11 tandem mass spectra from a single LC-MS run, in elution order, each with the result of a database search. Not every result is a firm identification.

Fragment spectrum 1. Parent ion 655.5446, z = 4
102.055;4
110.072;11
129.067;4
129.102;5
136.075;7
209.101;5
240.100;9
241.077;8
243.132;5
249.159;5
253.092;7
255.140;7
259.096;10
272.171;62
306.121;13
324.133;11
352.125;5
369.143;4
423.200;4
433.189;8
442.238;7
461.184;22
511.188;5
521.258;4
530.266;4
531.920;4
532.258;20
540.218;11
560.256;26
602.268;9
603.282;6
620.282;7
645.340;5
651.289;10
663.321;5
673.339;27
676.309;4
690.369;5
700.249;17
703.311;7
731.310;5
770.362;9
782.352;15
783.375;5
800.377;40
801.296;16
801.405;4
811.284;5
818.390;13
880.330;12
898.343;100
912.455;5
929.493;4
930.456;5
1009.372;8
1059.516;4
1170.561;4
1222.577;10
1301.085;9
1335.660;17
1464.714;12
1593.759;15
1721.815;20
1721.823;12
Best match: HADHVLKEEYLEEQPTC(cam)ST(ph)PR
Probability correct: 0.85
Other candidates: HADHVLKEEYLEEQPTC(cam)S(ph)TPR (0.15)
The fragments leave the site open.
Ion assignments under the best match:
898.343 y7
272.171 y2
800.377 y7-H3PO4
673.339 b6
560.256 b5
461.184 b4
1721.815 b14
532.258 a5
700.249 y5
1335.660 b11
801.296 y6
1593.759 b13
306.121 b3-H2O
880.330 y7-H2O
1464.714 b12
110.072 imm H
324.133 b3
540.218 y4
651.289 parent-NH3++++
1222.577 b10
602.268 y5-H3PO4
1009.372 y8-NH3
253.092 int. DH
255.140 y2-NH3
703.311 y6-H3PO4
136.075 imm Y
442.238 y4-H3PO4
603.282 b10-NH3++
912.455 b8-H2O
209.101 b2
243.132 int. LE
531.920 b13+++
102.055 imm E
521.258 b9-H2O++
530.266 b9++
1059.516 b9
423.200 int. ADHV

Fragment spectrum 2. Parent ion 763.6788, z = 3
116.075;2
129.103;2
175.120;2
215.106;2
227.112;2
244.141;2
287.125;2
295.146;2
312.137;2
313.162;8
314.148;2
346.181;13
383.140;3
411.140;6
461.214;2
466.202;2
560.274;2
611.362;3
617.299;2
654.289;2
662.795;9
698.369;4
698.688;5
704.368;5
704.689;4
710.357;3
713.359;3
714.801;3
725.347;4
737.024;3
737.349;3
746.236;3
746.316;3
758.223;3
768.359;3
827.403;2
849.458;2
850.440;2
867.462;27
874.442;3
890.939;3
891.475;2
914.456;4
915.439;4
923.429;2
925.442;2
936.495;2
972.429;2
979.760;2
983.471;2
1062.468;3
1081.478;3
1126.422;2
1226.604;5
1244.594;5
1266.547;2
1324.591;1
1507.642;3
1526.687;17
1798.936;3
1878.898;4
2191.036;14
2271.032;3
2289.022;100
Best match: SRS(ph)PFVSNGSRS(ph)PPLVDGNR
Probability correct: 0.90
Ion assignments:
2289.022 parent
867.462 y8
346.181 y3
662.795 b12-H3PO4++
313.162 b3-H3PO4
411.140 b3
914.456 b9-H3PO4
1878.898 y17
768.359 y14++
383.140 a3
923.429 b17-H3PO4++
244.141 b2
461.214 y4
850.440 y8-NH3
227.112 b2-NH3
849.458 y8-H2O
972.429 b17++
560.274 y5
175.120 y1
936.495 y9-H3PO4
1324.591 b12-H3PO4

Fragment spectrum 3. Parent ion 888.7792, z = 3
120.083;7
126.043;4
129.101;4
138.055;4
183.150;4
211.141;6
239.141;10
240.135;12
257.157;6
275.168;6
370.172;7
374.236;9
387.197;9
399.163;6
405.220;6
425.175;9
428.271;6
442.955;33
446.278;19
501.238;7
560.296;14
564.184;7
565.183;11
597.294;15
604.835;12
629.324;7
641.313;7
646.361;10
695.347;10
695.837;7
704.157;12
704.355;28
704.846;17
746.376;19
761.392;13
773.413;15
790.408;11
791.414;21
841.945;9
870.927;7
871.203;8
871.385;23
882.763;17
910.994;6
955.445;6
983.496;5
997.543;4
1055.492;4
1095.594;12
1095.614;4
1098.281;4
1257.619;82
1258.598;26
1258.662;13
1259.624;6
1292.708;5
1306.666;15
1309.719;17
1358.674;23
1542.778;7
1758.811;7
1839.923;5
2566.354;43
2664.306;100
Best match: S(ph)VSRRDEVIALTPDWIWGEVQK
Probability correct: 0.70
Other candidates: SVS(ph)RRDEVIALTPDWIWGEVQK (0.20)
The fragments leave the site open.
Ion assignments under the best match:
2664.306 parent
1257.619 y10
704.355 b12++
1358.674 y11
746.376 y6
882.763 parent-H2O+++
1309.719 b12-H3PO4
597.294 b10++
1306.666 b11
560.296 y5
761.392 b14-H3PO4++
604.835 b11-H3PO4++
1095.594 b10-H3PO4
695.347 b12-H2O++
374.236 y3
629.324 y10++
695.837 b12-NH3++
1542.778 y13
275.168 y2
399.163 int. PDW
910.994 b16-H3PO4++
1259.624 b21++
129.101 y1-H2O

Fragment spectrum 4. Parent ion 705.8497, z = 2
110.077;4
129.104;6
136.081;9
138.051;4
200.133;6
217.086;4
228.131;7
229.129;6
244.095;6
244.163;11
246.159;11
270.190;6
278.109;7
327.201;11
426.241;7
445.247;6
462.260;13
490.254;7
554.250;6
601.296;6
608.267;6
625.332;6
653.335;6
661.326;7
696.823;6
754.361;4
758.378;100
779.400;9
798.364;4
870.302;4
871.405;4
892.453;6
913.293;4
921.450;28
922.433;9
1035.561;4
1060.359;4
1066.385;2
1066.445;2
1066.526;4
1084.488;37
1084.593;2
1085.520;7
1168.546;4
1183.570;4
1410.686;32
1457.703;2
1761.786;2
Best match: GGLVYYPGGSVDAR
Probability correct: 0.90
Ion assignments:
758.378 y8
1084.488 y10
921.450 y9
246.159 y2
327.201 b4
228.131 b3
661.326 y7
229.129 y2-NH3
625.332 a6
653.335 b6
1183.570 y11

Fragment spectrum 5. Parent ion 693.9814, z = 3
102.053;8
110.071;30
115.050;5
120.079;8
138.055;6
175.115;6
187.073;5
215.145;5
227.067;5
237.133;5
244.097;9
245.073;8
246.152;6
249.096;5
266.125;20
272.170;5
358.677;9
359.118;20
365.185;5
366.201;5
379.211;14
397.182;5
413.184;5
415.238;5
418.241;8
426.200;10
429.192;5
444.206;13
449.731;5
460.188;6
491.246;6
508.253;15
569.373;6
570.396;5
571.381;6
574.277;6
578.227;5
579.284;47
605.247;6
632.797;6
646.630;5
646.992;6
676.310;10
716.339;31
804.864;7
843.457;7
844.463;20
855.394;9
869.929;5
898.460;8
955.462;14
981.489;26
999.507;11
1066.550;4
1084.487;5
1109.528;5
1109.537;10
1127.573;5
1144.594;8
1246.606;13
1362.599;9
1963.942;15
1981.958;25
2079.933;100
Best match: GGEDLFVHQTS(ph)IHAEGFR
Probability correct: 0.98
Ion assignments:
2079.933 parent
579.284 y5
716.339 y6
110.071 imm H
359.118 b4
508.253 y4
379.211 y3
999.507 y9-H3PO4
358.677 y6++
244.097 b3
1362.599 y11
855.394 b8
120.079 imm F
102.053 imm E
898.460 y8-H3PO4
804.864 y13++
1084.487 b10
115.050 b2
449.731 y8-H3PO4++
869.929 y15-H3PO4++
1127.573 y10-H3PO4

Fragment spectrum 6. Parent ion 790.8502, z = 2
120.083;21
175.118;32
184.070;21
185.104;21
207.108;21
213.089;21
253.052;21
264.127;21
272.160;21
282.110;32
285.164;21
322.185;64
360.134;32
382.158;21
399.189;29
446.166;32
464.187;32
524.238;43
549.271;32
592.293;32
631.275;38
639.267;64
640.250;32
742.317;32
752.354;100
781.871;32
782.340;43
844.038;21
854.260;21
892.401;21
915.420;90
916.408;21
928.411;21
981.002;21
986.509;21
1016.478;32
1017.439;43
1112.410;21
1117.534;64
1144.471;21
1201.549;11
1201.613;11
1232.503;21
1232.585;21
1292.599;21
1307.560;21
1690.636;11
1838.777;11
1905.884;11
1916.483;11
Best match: GGSFDTTYLDSDFR
Probability correct: 0.99
Ion assignments:
752.354 y6
915.420 y7
322.185 y2
639.267 y5
524.238 y4
782.340 parent-NH3++
175.118 y1
446.166 b5-H2O
1016.478 y8
120.083 imm F
184.070 b3-H2O
1144.471 b11

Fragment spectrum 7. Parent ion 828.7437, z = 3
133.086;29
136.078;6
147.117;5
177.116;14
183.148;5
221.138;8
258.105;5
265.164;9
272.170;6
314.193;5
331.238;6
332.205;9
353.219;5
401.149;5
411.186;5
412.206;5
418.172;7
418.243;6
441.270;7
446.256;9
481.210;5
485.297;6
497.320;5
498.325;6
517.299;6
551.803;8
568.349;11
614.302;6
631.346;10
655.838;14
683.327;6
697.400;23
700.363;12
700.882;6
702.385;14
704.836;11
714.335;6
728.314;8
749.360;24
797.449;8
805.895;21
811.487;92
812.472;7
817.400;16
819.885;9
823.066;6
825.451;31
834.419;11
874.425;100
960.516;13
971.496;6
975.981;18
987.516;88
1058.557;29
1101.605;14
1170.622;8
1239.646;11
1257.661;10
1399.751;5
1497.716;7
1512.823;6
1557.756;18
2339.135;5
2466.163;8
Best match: RVQLAEQYLS(ph)SAALGDANADAIK
Probability correct: 0.55
Other candidates: RVQLAEQYLSS(ph)AALGDANADAIK (0.40)
The fragments leave the site open.
Ion assignments under the best match:
874.425 y9
987.516 y10
825.451 b7
1058.557 y11
749.360 b13++
697.400 b6
805.895 b14++
817.400 y8
702.385 y7
1101.605 b9
700.363 b13-H3PO4++
704.836 b12-H2O++
834.419 b15++
568.349 b5
1257.661 b11-H3PO4
631.346 y6
446.256 y4
1170.622 b10-H3PO4
1497.716 b13
136.078 imm Y
331.238 y3
1512.823 b14-H3PO4
517.299 y5
823.066 parent-NH3+++
971.496 b8-NH3
497.320 b4
1399.751 b13-H3PO4

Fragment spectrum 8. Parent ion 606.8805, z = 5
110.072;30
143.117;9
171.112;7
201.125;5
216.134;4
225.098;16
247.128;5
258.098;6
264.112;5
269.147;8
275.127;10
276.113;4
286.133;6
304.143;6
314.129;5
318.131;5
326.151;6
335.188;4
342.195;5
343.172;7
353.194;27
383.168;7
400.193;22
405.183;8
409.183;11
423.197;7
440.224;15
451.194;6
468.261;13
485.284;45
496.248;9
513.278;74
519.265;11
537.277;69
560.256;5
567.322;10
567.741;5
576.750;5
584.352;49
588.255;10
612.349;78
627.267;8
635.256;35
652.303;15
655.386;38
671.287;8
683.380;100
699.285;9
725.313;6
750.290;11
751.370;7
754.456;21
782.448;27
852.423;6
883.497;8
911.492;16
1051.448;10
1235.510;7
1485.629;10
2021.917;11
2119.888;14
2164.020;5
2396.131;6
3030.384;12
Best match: RGEGLVAVEPTDHHHADGTTTVDPSHS(ph)K
Probability correct: 0.90
Other candidates: RGEGLVAVEPTDHHHADGTTTVDPS(ph)HSK (0.10)
The fragments leave the site open.
Ion assignments under the best match:
683.380 b7
612.349 b6
513.278 b5
537.277 y5-H3PO4
584.352 a6
485.284 a5
655.386 a7
635.256 y5
110.072 imm H
353.194 y3-H3PO4
782.448 b8
400.193 b4
754.456 a8
911.492 b9
225.098 int. SH
440.224 y4-H3PO4
652.303 y6-H3PO4
2119.888 y19
3030.384 parent
750.290 y6
2021.917 y19-H3PO4
1051.448 y9
275.127 int. HH
588.255 int. PTDHH
496.248 b5-NH3
143.117 int. GL-CO
269.147 y5-H3PO4++
883.497 a9
751.370 y7-H3PO4
343.172 b3
383.168 b4-NH3
171.112 int. GL
852.423 y8-H3PO4
725.313 int. PTDHHH
451.194 int. PTDH
2396.131 b23
326.151 b3-NH3
2164.020 b21-H2O
342.195 b7++
201.125 int. TV
567.741 y10-H2O++
576.750 y10++
247.128 int. HH-CO
318.131 y5++
216.134 y2-H3PO4

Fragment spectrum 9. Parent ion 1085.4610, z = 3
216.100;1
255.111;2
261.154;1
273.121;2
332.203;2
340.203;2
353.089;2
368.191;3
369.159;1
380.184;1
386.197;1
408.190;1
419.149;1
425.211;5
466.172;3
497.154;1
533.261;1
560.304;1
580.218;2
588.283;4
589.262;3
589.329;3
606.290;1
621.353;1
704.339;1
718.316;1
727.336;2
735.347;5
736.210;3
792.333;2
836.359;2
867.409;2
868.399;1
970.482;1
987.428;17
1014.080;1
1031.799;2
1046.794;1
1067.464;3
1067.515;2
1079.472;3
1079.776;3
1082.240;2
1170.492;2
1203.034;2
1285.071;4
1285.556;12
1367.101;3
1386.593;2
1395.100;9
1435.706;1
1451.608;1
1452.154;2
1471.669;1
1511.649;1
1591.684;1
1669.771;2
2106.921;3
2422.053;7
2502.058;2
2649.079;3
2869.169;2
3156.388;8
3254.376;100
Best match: S(ph)QGLGYFGGSNPFEAATM(ox)GSTHEQDEEALK
Probability correct: 0.80
Other candidates: SQGLGYFGGS(ph)NPFEAATM(ox)GSTHEQDEEALK (0.05)
The fragments leave the site open.
Ion assignments under the best match:
3254.376 parent
1395.100 y26++
2422.053 y23
425.211 b5-H3PO4
735.347 b7-H3PO4
588.283 b6-H3PO4
1285.071 y24++
466.172 b4
1079.776 parent-NH3+++
2106.921 y19
589.329 y5
368.191 b4-H3PO4
1079.472 parent-H2O+++
353.089 b3
1386.593 y26-NH3++
255.111 b3-H3PO4
1203.034 y23-NH3++
1669.771 y16-CH4SO
704.339 y6
1591.684 y14
1471.669 y28-NH3++
408.190 y7-NH3++

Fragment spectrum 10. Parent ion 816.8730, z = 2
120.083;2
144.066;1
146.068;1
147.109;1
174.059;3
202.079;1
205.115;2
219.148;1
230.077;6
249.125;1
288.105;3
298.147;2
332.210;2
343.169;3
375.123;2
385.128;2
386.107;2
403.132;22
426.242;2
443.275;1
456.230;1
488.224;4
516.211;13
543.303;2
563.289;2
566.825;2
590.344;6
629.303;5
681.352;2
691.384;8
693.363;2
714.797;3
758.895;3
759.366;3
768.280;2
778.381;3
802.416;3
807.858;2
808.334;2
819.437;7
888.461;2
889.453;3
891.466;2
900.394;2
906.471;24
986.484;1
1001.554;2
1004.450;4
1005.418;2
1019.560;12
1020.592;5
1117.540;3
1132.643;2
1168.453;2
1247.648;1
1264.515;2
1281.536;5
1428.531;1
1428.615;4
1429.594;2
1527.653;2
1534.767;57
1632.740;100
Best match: (ac)-MNDLLSQTFS(ph)ARK
Probability correct: 0.98
Ion assignments:
1632.740 parent
906.471 y8-H3PO4
403.132 b3
516.211 b4
1019.560 y9-H3PO4
691.384 y6-H3PO4
819.437 y7-H3PO4
590.344 y5-H3PO4
629.303 b5
1004.450 y8
1117.540 y9
174.059 b1
288.105 b2
807.858 parent-H2O++
566.825 y10-H3PO4++
1132.643 y10-H3PO4
120.083 imm F
386.107 b3-NH3
681.352 y12-H3PO4++
900.394 y7-NH3
443.275 y4-H3PO4

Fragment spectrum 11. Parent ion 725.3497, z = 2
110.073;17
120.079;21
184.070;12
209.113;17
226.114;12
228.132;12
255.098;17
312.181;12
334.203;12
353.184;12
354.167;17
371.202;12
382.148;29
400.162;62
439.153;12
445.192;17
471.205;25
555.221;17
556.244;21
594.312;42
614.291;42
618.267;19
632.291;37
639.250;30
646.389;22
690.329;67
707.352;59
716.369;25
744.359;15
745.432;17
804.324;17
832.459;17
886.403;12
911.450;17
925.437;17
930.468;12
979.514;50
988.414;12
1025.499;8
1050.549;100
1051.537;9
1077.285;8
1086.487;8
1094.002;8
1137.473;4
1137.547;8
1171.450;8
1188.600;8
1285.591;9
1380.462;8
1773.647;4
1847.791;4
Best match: DFHAFADALESVK
Probability correct: 0.90
Ion assignments:
1050.549 y10
400.162 b3
979.514 y9
594.312 y11++
382.148 b3-H2O
471.205 b4
646.389 y6
120.079 imm F
618.267 b5
110.073 imm H
804.324 b7
1285.591 b12-H2O

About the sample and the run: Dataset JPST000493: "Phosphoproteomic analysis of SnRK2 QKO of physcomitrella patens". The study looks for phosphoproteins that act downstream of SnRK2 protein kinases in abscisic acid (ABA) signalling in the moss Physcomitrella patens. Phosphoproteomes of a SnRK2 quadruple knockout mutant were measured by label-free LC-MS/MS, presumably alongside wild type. The sample: organism: Physcomitrella patens. The digestion used trypsin. Note that the instrument was TripleTOF 5600.